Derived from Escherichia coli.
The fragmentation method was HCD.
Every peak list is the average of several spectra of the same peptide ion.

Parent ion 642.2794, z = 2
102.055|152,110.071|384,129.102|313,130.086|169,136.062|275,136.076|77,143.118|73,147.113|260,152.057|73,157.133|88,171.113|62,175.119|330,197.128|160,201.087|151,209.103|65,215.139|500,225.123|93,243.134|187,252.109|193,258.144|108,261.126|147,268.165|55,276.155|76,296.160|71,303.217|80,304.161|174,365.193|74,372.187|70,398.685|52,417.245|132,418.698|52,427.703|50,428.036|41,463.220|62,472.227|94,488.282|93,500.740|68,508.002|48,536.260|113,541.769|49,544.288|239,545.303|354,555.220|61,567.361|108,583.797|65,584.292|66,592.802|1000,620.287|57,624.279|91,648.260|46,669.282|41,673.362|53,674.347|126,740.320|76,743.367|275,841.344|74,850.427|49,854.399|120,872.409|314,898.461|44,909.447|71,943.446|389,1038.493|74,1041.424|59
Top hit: ELAES(ph)EGAIER
Match confidence: 99%
Modified residues: phosphorylation on S5
Theoretical neutral mass: 1282.5442 Da
Backbone bonds with an ion: 8 of 10
From protein: Transaldolase B (talB, P0A870)
Peaks accounted for:
102.055|152 = a1,110.071|384 = ?,129.102|313 = ?,130.086|169 = ?,136.062|275 = ?,136.076|77 = ?,143.118|73 = ?,147.113|260 = ?,152.057|73 = ?,157.133|88 = ?,171.113|62 = ?,175.119|330 = y1,197.128|160 = ?,201.087|151 = ?,209.103|65 = ?,215.139|500 = a2,225.123|93 = b2-H2O,243.134|187 = b2,252.109|193 = ?,258.144|108 = ?,261.126|147 = ?,268.165|55 = ?,276.155|76 = ?,296.160|71 = b3-H2O,303.217|80 = ?,304.161|174 = y2,365.193|74 = ?,372.187|70 = y7-H3PO4++,398.685|52 = ?,417.245|132 = y3,418.698|52 = ?,427.703|50 = ?,428.036|41 = ?,463.220|62 = ?,472.227|94 = y9-H3PO4++,488.282|93 = y4,500.740|68 = ?,508.002|48 = ?,536.260|113 = ?,541.769|49 = ?,544.288|239 = ?,545.303|354 = y5,555.220|61 = ?,567.361|108 = ?,583.797|65 = ?,584.292|66 = ?,592.802|1000 = ?,620.287|57 = ?,624.279|91 = ?,648.260|46 = ?,669.282|41 = ?,673.362|53 = ?,674.347|126 = y6,740.320|76 = ?,743.367|275 = y7-H3PO4,841.344|74 = y7,850.427|49 = ?,854.399|120 = ?,872.409|314 = y8-H3PO4,898.461|44 = ?,909.447|71 = ?,943.446|389 = y9-H3PO4,1038.493|74 = ?,1041.424|59 = y9